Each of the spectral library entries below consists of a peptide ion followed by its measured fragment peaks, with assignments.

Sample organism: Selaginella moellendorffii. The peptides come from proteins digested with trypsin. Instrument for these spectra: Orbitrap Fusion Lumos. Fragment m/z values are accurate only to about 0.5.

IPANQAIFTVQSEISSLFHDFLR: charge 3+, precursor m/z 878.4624
272.4 [73]
371.4 [134]
519.6 [69]
550.5 [63] [y4+]
687.6 [54] [y5+]
752.2 [115]
761.1 [74]
765.0 [60]
768.6 [88]
789.9 [66] [y13++]
809.8 [61]
813.7 [57]
833.7 [126]
834.6 [256] [y6+]
835.7 [174] [y6+ M+1]
836.7 [56]
839.7 [76] [y14++]
841.3 [562]
842.1 [96]
859.3 [89]
860.3 [74]
860.9 [104]
861.9 [323]
866.8 [204]
867.7 [80]
869.9 [63]
905.8 [127]
906.8 [160]
907.8 [66]
908.6 [53]
932.6 [86]
963.9 [192] [y16++]
965.0 [166]
966.0 [79]
975.6 [58]
1008.4 [158]
1012.2 [53]
1015.8 [84]
1020.0 [82] [y17++]
1021.0 [83]
1026.6 [55]
1034.8 [61] [y8+]
1043.6 [89]
1051.4 [85]
1055.9 [179] [y18++ or b10+]
1056.8 [95]
1064.9 [135]
1065.7 [104]
1095.5 [263]
1096.5 [71]
1100.0 [158]
1101.0 [71]
1120.5 [55]
1121.8 [140] [y9+]
1123.1 [424]
1123.9 [921]
1124.9 [174]
1144.4 [77]
1173.1 [999]
1173.9 [883]
1175.0 [130]
1177.2 [62]
1212.5 [154] [y21++]
1213.4 [78]
Est. probability: 0.99

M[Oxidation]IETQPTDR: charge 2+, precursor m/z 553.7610
233.3 [72] [a2+]
261.2 [64] [b2+]
357.2 [41]
390.3 [79] [b3+]
428.4 [33]
436.8 [41]
456.3 [117]
457.3 [48]
474.3 [78]
475.1 [45]
482.7 [40]
488.4 [453] [y4+]
489.4 [100] [y4+ M+1]
490.5 [47]
491.3 [86] [b4+]
492.3 [36] [b4+ M+1]
501.7 [39]
504.6 [50]
505.5 [71]
508.6 [35]
510.7 [365]
511.4 [75]
516.5 [93]
517.2 [39]
522.1 [232]
527.4 [49]
529.7 [48]
532.2 [168]
533.3 [138]
534.2 [45]
535.7 [326]
536.5 [102]
537.8 [64]
539.0 [85]
540.0 [74]
541.0 [38]
542.1 [267]
543.1 [39]
544.3 [540]
545.0 [999] [prec-H2O++]
546.0 [126]
547.8 [41]
594.5 [36]
601.4 [107] [b5-H2O+]
602.6 [34] [b5-H2O+ M+1]
616.4 [67] [y5+]
619.5 [170] [b5+]
620.5 [49] [b5+ M+1]
631.5 [120]
632.5 [81]
652.2 [254]
652.9 [40]
701.6 [368]
702.5 [142]
717.5 [197] [y6+]
718.5 [85] [y6+ M+1]
729.7 [102]
730.7 [70]
731.7 [43]
757.4 [33]
765.8 [112]
766.5 [50]
846.6 [387] [y7+]
847.6 [180] [y7+ M+1]
Est. probability: 0.98

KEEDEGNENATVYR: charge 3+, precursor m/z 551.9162
338.3 [57] [y2+]
437.3 [113] [y3+]
438.4 [44] [y3+ M+1]
464.4 [38]
466.4 [100] [b8++]
468.9 [34]
473.1 [41]
482.3 [134]
484.0 [33]
491.3 [40]
495.0 [36]
502.0 [52]
504.1 [33]
505.3 [45]
509.1 [46]
513.9 [258]
515.0 [64]
516.4 [37]
519.4 [91]
520.5 [58]
523.1 [204]
524.1 [58]
525.4 [35]
529.0 [31]
530.2 [118]
531.2 [67]
532.3 [45]
533.5 [46]
534.5 [183]
535.7 [39]
536.8 [62]
537.6 [47]
538.4 [211] [y4+]
539.6 [262]
540.6 [999]
542.4 [147]
543.7 [101]
545.3 [30]
578.6 [45]
587.3 [183]
591.6 [52]
600.9 [97]
609.5 [157] [y5+ or b11++]
611.5 [164]
612.5 [41]
614.5 [32]
615.8 [34]
631.5 [34] [b5+]
641.5 [37]
642.6 [31]
650.1 [41]
659.1 [41]
670.2 [110]
671.1 [72]
688.6 [30]
705.5 [48]
706.7 [66]
710.6 [32]
723.6 [76] [y6+]
802.5 [50] [b7+]
811.6 [35]
927.6 [32]
931.5 [40] [b8+]
945.7 [47]
Est. probability: 0.99